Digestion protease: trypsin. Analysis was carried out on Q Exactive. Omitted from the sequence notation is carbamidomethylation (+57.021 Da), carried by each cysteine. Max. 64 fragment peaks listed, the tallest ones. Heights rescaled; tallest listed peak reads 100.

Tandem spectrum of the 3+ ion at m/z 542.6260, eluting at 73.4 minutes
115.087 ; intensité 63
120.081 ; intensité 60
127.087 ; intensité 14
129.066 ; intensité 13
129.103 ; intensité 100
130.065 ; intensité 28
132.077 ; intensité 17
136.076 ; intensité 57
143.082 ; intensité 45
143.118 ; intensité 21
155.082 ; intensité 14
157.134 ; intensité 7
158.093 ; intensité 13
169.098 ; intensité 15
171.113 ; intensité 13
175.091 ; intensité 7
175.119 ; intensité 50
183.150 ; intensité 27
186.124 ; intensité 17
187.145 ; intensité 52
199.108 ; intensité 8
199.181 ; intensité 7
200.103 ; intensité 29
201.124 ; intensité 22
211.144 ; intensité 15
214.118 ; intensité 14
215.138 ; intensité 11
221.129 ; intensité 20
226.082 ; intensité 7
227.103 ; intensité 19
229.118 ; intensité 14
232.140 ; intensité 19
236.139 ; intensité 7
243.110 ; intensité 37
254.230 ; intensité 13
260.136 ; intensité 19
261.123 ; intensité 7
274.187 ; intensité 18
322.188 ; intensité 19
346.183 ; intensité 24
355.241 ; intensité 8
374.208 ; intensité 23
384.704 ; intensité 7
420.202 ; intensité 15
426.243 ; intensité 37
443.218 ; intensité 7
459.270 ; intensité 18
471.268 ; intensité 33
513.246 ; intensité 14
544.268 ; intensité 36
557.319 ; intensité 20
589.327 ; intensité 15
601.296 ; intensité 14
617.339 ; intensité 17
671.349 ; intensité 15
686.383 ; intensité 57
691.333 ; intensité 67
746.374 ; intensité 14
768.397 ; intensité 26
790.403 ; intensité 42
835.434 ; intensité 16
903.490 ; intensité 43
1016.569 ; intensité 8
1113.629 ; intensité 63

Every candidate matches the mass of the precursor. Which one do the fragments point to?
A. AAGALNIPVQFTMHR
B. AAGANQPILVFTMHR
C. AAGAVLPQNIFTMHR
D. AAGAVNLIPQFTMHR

B, namely AAGANQPILVFTMHR. Count of matched b and y ions: 6 for A, 12 for B, 6 for C and 6 for D.

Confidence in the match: 99%
Fragment ions:
| m/z | ion |
|---|---|
| 115.087 | a2 |
| 120.081 | imm. F |
| 143.082 | b2 |
| 158.093 | y1-NH3 |
| 175.119 | y1 |
| 200.103 | b3 |
| 243.110 | int GAN |
| 443.218 | y3 |
| 513.246 | b6 |
| 544.268 | y4 |
| 557.319 | y9²⁺ |
| 691.333 | y5 |
| 790.403 | y6 |
| 903.490 | y7 |
| 1016.569 | y8 |
| 1113.629 | y9 |